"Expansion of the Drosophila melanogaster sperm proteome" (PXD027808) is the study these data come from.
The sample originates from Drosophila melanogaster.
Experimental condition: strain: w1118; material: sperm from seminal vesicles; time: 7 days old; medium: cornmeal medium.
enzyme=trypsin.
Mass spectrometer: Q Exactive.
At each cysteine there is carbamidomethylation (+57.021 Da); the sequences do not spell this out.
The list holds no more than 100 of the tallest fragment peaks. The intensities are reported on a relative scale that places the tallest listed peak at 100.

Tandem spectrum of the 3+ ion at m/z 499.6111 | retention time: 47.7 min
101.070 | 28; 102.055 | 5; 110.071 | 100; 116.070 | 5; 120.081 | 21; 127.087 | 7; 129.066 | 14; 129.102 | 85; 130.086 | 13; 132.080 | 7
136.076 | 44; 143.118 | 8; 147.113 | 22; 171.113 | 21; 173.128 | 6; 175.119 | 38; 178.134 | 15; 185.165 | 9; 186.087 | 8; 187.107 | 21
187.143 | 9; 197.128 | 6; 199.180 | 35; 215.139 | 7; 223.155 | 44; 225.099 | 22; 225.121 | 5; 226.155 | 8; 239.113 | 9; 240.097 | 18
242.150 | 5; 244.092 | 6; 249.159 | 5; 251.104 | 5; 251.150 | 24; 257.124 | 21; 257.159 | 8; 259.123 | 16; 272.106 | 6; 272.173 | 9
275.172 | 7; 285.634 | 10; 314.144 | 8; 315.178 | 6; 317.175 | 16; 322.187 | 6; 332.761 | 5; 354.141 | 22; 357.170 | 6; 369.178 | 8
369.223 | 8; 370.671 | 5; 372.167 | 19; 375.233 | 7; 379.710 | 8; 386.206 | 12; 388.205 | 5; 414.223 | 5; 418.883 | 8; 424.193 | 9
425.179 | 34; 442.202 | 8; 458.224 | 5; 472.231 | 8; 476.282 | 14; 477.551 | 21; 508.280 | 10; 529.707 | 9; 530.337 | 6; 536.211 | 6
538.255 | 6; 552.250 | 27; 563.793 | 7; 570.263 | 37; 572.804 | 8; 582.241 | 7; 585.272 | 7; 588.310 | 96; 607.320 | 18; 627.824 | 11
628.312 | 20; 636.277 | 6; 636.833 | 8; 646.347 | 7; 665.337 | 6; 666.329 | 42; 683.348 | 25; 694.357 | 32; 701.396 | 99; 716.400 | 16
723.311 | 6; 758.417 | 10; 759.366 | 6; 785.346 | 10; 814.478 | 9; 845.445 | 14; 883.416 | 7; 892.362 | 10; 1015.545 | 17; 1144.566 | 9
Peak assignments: 147.113 [y1]; 275.172 [y2]; 588.310 [y5]; 701.396 [y6]; 814.478 [y7]; 257.124 [b2]; 442.202 [b4]; 570.263 [b5]; 683.348 [b6]; 129.102 [y1-H2O]; 130.086 [y1-NH3]; 257.159 [y2-H2O]; 386.206 [y3-NH3]; 239.113 [b2-H2O]; 240.097 [b2-NH3]; 354.141 [b3-NH3]; 424.193 [b4-H2O]; 425.179 [b4-NH3]; 552.250 [b5-H2O]; 665.337 [b6-H2O]; 101.070 [a1]; 314.144 [int QNA]
Candidate: QQNAQLLLGQQQK (confident, 99%)
Modifications: none | Molecular formula: C63H109N21O21 | Precursor error: +0.5 ppm | Backbone bonds with an ion: 8 of 12 | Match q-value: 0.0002 | Measured neutral mass: 1495.811 Da
Likely interfering peptide: SHFVNQSSMTLSR (3+, m/z 498.58): 175.119 [y1]; 225.099 [b2]; 372.167 [b3]; 375.233 [y3]; 476.282 [y4]; 607.320 [y5]; 694.357 [y6]